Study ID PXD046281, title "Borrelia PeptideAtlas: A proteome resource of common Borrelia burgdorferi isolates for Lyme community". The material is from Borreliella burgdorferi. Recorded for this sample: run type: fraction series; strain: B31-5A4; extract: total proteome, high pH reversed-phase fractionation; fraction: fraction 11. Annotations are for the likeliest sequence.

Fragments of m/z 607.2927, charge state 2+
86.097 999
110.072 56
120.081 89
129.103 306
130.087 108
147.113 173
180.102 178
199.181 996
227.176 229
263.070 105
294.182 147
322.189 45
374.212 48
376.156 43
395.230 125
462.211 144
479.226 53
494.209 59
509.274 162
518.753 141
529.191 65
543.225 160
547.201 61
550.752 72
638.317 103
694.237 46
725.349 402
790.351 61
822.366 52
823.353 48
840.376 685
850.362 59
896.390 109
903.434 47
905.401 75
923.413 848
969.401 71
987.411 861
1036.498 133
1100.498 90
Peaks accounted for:
y1+ +K	147.113
y2+ +F	294.182
y3+ +T	395.230
y4+ +N	509.274
y5+ +E	638.317
y6+ +S	725.349
y7+ +D	840.376
y8+ +M(ox)	987.411
y8++	494.209
y9+ +I	1100.498
y9++	550.752
b2+ +II	227.176
b3+ +M(ox)	374.212
y1-H2O+	129.103
y1-NH3+	130.087
y7-H2O+	822.366
y7-NH3+	823.353
y8-CH4SO+	923.413
y8-H2O+	969.401
y8-CH4SO++	462.211
y9-CH4SO+	1036.498
y9-CH4SO++	518.753
a2+	199.181
int M(ox)D	263.070
int IM(ox)D	376.156
Imm-L/I	86.097
Imm-F	120.081
Candidates: {"IIM(ox)DSENTFK": 0.99}
PTMs: oxidation on M3; Formula: C52H84N12O19S; Precursor error: +1.0 ppm; Intensity explained: 88%; Bond coverage: 9 of 9; Neutral mass: 1212.571 Da